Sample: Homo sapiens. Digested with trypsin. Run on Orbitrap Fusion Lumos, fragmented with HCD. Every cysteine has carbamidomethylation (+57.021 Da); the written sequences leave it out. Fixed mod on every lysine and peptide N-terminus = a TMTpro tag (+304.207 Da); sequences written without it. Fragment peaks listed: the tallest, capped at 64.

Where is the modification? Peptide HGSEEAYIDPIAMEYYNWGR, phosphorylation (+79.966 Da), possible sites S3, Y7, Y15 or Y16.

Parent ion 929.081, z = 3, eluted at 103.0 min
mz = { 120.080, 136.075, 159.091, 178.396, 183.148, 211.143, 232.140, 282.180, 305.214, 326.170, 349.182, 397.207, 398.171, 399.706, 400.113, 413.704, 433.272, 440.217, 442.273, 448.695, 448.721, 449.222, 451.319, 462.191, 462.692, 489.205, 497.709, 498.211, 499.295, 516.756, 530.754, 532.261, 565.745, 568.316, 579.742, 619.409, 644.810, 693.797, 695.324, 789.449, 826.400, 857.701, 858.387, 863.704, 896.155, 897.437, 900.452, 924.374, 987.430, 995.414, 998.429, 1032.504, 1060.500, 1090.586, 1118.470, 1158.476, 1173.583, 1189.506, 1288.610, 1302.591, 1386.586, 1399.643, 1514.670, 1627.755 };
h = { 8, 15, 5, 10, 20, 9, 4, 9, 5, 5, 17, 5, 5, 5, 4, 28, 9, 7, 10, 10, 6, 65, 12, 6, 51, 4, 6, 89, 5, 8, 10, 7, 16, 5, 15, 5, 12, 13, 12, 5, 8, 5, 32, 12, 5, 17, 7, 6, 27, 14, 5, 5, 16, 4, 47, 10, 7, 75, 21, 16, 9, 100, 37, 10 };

On the basis of b5²⁺ at 462.692, b6²⁺ at 498.211 and b6 at 995.414, the site that fits is S3, not Y7. The evidence from b6²⁺ at 498.211, y9 at 1189.506 and y11 at 1399.643 fits S3 and not Y15. Ion(s) b6²⁺ at 498.211, y9 at 1189.506 and y11 at 1399.643: match for S3, no match for Y16. Modification site S3, peptide HGS[Phospho]EEAYIDPIAMEYYNWGR.

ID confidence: 99%
Fragment assignments:
* 136.075 = imm Y
* 159.091 = imm W
* 183.148 = PI-CO internal
* 211.143 = PI internal
* 232.140 = y2
* 282.180 = PIA internal
* 305.214 = cleaved tag
* 326.170 = IDP internal
* 349.182 = b4-H3PO4²⁺
* 397.207 = DPIA internal
* 398.171 = b4²⁺
* 413.704 = b5-H3PO4²⁺
* 442.273 = b1
* 449.222 = b6-H3PO4²⁺
* 462.692 = b5²⁺
* 489.205 = b6-H2O²⁺
* 498.211 = b6²⁺
* 499.295 = b2
* 530.754 = b7-H3PO4²⁺
* 532.261 = y4
* 568.316 = b3-H3PO4
* 579.742 = b7²⁺
* 644.810 = b9-H3PO4²⁺
* 693.797 = b9²⁺
* 695.324 = y5
* 826.400 = b5-H3PO4
* 858.387 = y6
* 897.437 = b6-H3PO4
* 924.374 = b5
* 987.430 = y7
* 995.414 = b6
* 1060.500 = b7-H3PO4
* 1118.470 = y8
* 1158.476 = b7
* 1173.583 = b8-H3PO4
* 1189.506 = y9
* 1288.610 = b9-H3PO4
* 1302.591 = y10
* 1386.586 = b9
* 1399.643 = y11
* 1514.670 = y12
* 1627.755 = y13